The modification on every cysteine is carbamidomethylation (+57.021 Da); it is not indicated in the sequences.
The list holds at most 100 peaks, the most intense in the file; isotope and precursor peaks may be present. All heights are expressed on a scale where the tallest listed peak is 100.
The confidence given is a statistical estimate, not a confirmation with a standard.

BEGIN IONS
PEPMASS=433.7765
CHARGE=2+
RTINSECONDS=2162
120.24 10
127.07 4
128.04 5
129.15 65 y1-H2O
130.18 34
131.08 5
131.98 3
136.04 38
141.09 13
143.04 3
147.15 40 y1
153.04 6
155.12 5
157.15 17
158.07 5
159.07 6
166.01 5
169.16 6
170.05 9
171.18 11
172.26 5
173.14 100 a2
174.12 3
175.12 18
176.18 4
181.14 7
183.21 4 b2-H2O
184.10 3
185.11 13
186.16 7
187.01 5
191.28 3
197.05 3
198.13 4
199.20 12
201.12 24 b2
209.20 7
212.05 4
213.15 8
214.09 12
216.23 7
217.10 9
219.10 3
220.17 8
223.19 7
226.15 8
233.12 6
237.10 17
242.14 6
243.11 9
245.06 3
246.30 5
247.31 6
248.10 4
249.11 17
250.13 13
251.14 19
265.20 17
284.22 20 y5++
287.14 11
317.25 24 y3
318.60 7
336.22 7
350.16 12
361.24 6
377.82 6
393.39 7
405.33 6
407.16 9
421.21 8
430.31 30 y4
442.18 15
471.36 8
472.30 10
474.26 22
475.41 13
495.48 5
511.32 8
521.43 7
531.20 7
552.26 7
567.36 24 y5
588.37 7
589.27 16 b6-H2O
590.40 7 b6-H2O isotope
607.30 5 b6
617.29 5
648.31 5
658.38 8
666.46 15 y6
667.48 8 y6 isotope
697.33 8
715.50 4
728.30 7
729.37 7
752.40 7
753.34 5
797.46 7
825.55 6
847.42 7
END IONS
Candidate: SLVHLGLK, probability 0.99
PTMs: none
Chemical formula: C40H71N11O10
Cleavages seen: 6 of 7
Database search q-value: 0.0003
Protein: L-threonine dehydratase (ilvA, I7FDH8)
Position in protein: 339-346
Order taken from the database: S1-L2

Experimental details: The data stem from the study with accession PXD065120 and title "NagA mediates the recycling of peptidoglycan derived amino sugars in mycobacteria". The sample originates from Mycolicibacterium smegmatis. Digested with trypsin. Instrument = Orbitrap Fusion. Fragment tolerance: 0.5 m/z.